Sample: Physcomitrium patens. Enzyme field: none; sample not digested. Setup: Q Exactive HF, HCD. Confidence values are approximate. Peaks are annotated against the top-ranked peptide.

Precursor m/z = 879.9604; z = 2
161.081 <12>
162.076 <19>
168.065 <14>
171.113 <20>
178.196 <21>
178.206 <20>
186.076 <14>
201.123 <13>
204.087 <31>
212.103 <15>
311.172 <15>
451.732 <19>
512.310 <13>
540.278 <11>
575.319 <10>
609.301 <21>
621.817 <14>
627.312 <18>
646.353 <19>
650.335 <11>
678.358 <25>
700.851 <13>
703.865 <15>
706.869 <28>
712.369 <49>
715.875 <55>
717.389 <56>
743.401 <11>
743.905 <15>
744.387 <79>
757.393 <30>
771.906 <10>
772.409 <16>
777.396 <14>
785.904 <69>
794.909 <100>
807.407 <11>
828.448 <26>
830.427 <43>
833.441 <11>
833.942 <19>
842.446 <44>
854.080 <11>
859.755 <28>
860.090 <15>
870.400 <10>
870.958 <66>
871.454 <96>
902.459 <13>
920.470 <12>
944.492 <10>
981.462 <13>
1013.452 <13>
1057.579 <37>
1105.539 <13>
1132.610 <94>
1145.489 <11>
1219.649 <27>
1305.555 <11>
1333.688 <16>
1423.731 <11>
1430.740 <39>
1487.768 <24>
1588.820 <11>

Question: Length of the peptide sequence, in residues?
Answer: The peptide has 18 residues.

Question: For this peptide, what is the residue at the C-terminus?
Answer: G = glycine.

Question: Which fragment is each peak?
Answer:
- y11+, 1132.610
- y12+ +S, 1219.649
- y13+ +N, 1333.688
- y14+ +P, 1430.740
- y14++, 715.875
- y15+ +G, 1487.768
- y15++, 744.387
- y16+ +T, 1588.820
- y16++, 794.909
- y17++ +A, 830.427
- b2+ +VA, 171.113
- b6+, 540.278
- b7+ +S, 627.312
- b15+, 1423.731
- b15++, 712.369
- b16++ +F, 785.904
- b17++ +L, 842.446
- y5-H2O+, 575.319
- y14-H2O++, 706.869
- b4-H2O+, 311.172
- b7-H2O+, 609.301
- b16-NH3++, 777.396
- b17-H2O++, 833.441
- precursor-H2O++, 870.958
- precursor-NH3++, 871.454
- internal PN, 212.103
- b17-H2O++ isotope, 833.942

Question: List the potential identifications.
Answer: VATGPNSPSARAGKEFLG, firm, 99%